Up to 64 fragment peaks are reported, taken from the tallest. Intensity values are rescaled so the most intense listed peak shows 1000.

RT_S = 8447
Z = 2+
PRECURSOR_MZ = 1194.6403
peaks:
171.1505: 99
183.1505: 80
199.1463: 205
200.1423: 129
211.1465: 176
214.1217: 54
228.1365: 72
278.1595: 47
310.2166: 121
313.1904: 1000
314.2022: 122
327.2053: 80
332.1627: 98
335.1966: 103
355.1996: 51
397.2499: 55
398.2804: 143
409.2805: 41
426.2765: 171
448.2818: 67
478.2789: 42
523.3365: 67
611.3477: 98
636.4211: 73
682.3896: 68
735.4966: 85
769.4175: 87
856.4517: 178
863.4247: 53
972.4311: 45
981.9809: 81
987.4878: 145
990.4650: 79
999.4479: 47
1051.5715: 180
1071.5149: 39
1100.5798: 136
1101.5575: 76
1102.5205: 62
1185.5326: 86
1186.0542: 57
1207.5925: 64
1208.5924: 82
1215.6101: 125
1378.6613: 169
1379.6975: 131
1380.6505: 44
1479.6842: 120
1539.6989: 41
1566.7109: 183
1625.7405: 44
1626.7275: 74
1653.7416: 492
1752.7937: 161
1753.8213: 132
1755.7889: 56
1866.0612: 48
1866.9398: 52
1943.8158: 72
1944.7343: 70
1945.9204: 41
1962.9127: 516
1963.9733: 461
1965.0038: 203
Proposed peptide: VVNLPLVSSTYDLMSSAYLSTK, probability 0.99
Molecular formula: C107H174N24O35S | Error: +15.3 ppm | Share of listed intensity explained: 46% | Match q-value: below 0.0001 | Protein: Perilipin-2 (PLIN2, Q99541) | Position in protein: 16-37 | Measured neutral mass: 2387.266 Da | Order taken from the database: V7-T10, S20-K22
Fragment matches:
| m/z | ion |
|---|---|
| 335.1966 | y3 |
| 448.2818 | y4 |
| 611.3477 | y5 |
| 682.3896 | y6 |
| 769.4175 | y7 |
| 856.4517 | y8 |
| 987.4878 | y9 |
| 1100.5798 | y10 |
| 1215.6101 | y11 |
| 1378.6613 | y12 |
| 199.1463 | b2 |
| 313.1904 | b3 |
| 426.2765 | b4 |
| 523.3365 | b5 |
| 636.4211 | b6 |
| 171.1505 | a2 |
| 398.2804 | a4 |
| 183.1505 | internal-LP-CO |
| 200.1423 | internal-NL-CO |
| 211.1465 | internal-LP |
| 214.1217 | internal-VN |
| 228.1365 | internal-NL |
| 310.2166 | internal-PLV |
| 327.2053 | internal-VNL |
| 397.2499 | internal-PLVS |

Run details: Species: Homo sapiens. Sample conditions: strain: HK-2; material: cells. The digest was prepared with trypsin. Recorded with HCD fragmentation (instrument: Q Exactive).